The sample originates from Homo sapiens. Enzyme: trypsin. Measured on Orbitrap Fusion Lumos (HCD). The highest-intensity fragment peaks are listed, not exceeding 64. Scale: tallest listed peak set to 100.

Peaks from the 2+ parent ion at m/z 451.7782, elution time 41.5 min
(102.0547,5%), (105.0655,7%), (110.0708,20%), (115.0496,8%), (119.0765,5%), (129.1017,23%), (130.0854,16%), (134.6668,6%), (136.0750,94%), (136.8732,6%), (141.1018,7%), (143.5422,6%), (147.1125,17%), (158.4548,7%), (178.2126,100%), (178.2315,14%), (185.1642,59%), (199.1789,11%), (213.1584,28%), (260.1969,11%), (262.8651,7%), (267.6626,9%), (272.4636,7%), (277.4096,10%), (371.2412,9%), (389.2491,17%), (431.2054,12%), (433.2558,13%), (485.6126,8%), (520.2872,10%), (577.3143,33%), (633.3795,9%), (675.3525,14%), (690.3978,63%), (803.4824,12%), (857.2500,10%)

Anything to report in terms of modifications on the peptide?
Yes. Reportable: a diglycine remnant of ubiquitin on K6.

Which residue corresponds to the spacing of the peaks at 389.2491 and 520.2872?
The spacing comes out at 131.0381. That corresponds to methionine (M), residue mass 131.0405.

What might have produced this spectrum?
VLLGMK(gg)K
P(correct): 99%

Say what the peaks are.
y5: 690.3978
a2: 185.1642
y4: 577.3143
b2: 213.1584
y1-H2O: 129.1017
y2: 389.2491
y1: 147.1125
y1-NH3: 130.0854
y6: 803.4824
int. GMK(gg): 431.2054
y3: 520.2872
y2-H2O: 371.2412